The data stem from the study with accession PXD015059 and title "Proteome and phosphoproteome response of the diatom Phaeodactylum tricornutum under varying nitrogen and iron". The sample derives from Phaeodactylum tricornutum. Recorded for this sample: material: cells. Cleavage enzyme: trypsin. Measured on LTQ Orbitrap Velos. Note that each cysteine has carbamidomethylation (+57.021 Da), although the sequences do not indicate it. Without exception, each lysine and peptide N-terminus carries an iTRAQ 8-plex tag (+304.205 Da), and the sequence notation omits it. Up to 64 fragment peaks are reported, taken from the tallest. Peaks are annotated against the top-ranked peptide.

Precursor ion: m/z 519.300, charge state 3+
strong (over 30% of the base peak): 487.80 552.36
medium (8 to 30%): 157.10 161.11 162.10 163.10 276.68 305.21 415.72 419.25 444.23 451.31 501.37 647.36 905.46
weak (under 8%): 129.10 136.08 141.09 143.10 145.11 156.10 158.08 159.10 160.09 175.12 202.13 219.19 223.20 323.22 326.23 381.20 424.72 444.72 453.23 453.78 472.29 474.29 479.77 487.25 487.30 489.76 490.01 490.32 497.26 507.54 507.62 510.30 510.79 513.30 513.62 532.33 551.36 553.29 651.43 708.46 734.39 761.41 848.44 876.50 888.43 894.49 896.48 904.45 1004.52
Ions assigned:
451.31  y1+ +K
552.36  y2+ +T
276.68  y2++
651.43  y3+ +V
326.23  y3++
708.46  y4+ +G
419.25  b1+ +N
532.33  b2+ +L
647.36  b3+ +D
761.41  b4+ +N
848.44  b5+ +S
905.46  b6+ +G
1004.52  b7+ +V
888.43  b6-NH3+
513.30  precursor-H2O+++
513.62  precursor-NH3+++
305.21  tag ion
Candidate peptides:
1) NLDNSGVTK, confident, 99%
Mods: only the fixed ones
Chemical formula: C52[13C]14H114N18[15N]2O22
Theoretical neutral mass: 1554.8827 Da
Explained intensity: 38%
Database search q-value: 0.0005
Protein match: Glutathione reductase (Gsr_2, B7FZC3)
Position in protein: 110-118
Protein's organism: Phaeodactylum tricornutum
Precursor neutral mass: 1554.878 Da
Residues whose order the peaks leave open: none